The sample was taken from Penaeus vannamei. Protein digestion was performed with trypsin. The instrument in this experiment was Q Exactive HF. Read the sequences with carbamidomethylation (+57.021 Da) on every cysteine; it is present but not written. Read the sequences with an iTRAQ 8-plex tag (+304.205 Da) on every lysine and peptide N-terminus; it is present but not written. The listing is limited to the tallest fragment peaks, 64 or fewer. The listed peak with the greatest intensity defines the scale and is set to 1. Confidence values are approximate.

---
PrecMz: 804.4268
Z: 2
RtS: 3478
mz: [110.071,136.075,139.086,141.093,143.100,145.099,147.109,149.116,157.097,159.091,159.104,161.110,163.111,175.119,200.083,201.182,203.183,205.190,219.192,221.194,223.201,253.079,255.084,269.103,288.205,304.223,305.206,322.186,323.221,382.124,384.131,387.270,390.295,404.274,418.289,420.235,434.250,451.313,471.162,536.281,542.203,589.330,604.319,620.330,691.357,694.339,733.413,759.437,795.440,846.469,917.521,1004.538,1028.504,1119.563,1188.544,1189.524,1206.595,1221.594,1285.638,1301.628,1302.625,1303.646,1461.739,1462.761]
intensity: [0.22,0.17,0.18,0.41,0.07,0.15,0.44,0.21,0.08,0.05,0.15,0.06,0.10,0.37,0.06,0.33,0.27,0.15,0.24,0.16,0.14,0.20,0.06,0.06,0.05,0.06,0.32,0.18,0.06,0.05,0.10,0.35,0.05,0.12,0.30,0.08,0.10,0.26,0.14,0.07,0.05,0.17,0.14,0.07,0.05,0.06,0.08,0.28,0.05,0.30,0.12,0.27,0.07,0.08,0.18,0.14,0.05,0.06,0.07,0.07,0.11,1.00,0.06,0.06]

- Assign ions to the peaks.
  {"y1": 175.119, "y2": 288.205, "y3": 387.270, "y5": 589.330, "b3": 604.319, "b4": 691.357, "y7": 759.437, "y8": 846.469, "y10": 1004.538, "y11": 1119.563, "y12": 1206.595, "b10": 1221.594}

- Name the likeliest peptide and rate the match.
  PSDSASGISDVLR
Est. probability: 99%

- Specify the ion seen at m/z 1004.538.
  It is y10 at m/z 1004.538: the last 10 residues (SASGISDVLR), charge 1+.

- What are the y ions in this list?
  y1, y2, y3, y5, y7, y8, y10, y11 and y12.

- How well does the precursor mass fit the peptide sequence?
  With a calculated m/z of 804.4307, the error comes to -4.9 ppm.

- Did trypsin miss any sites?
  Count: 0.